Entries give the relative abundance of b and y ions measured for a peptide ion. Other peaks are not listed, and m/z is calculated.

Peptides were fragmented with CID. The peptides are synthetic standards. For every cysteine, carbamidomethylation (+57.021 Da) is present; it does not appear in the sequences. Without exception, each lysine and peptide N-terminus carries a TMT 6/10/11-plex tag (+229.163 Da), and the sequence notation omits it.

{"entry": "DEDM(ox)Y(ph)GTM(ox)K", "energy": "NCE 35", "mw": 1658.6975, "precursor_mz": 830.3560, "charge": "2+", "data": [[345.197, 0.41, "b1"], [376.276, 0.29, "y1"], [462.709, 0.03, "y5++"], [474.240, 0.31, "b2"], [523.311, 0.05, "y2"], [536.226, 0.02, "y6++"], [589.267, 1.00, "b3"], [593.740, 0.03, "y7++"], [624.359, 0.05, "y3"], [658.261, 0.08, "y8++"], [681.380, 0.14, "y4"], [736.302, 0.20, "b4"], [924.410, 0.07, "y5"], [979.332, 0.12, "b5"], [1036.353, 0.04, "b6"], [1071.445, 0.49, "y6"], [1137.401, 0.01, "b7"], [1186.472, 0.23, "y7"], [1284.436, 0.08, "b8"], [1315.515, 0.17, "y8"]]}

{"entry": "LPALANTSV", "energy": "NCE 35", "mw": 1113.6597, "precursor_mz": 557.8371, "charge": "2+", "data": [[205.118, 0.09, "y2"], [306.166, 0.07, "y3"], [343.254, 0.28, "b1"], [420.209, 0.09, "y4"], [440.307, 0.02, "b2"], [491.246, 1.00, "y5"], [511.344, 0.09, "b3"], [604.330, 0.07, "y6"], [624.428, 0.19, "b4"], [695.465, 0.19, "b5"], [772.420, 0.23, "y8"], [809.508, 0.16, "b6"], [910.556, 0.26, "b7"]]}

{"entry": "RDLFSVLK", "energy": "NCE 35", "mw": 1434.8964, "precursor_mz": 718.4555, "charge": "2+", "data": [[376.276, 0.80, "y1"], [386.271, 0.49, "b1"], [474.279, 0.04, "b6++"], [489.360, 0.51, "y2"], [501.298, 0.64, "b2"], [530.821, 0.08, "b7++"], [588.428, 0.20, "y3"], [614.382, 0.11, "b3"], [675.460, 0.33, "y4"], [761.451, 0.13, "b4"], [822.529, 0.21, "y5"], [848.483, 0.06, "b5"], [935.613, 1.00, "y6"], [947.551, 0.26, "b6"], [1050.640, 0.86, "y7"], [1060.635, 0.51, "b7"]]}